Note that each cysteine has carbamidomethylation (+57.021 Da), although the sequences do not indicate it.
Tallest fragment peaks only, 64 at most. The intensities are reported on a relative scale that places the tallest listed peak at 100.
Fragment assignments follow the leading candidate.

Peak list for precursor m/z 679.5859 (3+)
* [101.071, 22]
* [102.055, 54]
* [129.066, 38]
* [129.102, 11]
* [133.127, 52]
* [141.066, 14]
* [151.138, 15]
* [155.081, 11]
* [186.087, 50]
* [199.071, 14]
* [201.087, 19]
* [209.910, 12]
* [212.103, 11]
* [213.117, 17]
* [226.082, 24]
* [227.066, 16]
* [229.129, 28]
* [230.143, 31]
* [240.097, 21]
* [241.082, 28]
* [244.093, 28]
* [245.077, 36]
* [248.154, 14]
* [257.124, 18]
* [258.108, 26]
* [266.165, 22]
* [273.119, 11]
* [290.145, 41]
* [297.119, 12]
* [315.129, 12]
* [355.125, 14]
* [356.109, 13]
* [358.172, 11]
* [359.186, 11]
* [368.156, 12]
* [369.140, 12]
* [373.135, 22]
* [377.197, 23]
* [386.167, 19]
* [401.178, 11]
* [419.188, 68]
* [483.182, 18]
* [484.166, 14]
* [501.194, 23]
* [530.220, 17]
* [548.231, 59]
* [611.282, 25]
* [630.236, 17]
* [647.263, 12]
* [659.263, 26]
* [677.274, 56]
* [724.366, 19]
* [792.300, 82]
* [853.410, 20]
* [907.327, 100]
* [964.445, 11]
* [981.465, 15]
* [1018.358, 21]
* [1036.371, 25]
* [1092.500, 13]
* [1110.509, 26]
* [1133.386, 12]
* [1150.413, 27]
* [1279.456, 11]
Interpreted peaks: a2 101.071; imm(E) 102.055; b2 129.066; b3 186.087; int. AE 201.087; int. EN-H2O 226.082; int. ED-H2O 227.066; a4 229.129; int. EQ-H2O 240.097; int. EN 244.093; int. ED 245.077; b4 257.124; int. EQ 258.108; y2-NH3 273.119; y2 290.145; int. GGAE 315.129; int. DEQ-H2O 355.125; a5 358.172; b5-H2O 368.156; int. DEQ 373.135; b5 386.167; y3-H2O 401.178; y3 419.188; b6-H2O 483.182; b6 501.194; y4-H2O 530.220; y4 548.231; b7 630.236; y5-H2O 659.263; y5 677.274; y6 792.300; y7 907.327; y8-H2O 1018.358; y8 1036.371; y9-NH3 1133.386; y9 1150.413; y10 1279.456
Peptide: AGGAEDEQENEDDEEERD (99%)
Chemical formula: C76H113N23O43
Calculated mass: 2035.7363 Da
Bonds covered: 15 of 17
Neutral mass: 2035.736 Da
Order not shown by the fragments: A1-G2, R17-D18

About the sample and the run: The sample under study is from Homo sapiens. Recorded for this sample: material: T lymphocyte nuclei; extract: TiO2 phosphopeptide enrichment; silac mix: resting vs IL-2 stimulated 5 min. The data were collected using HCD fragmentation.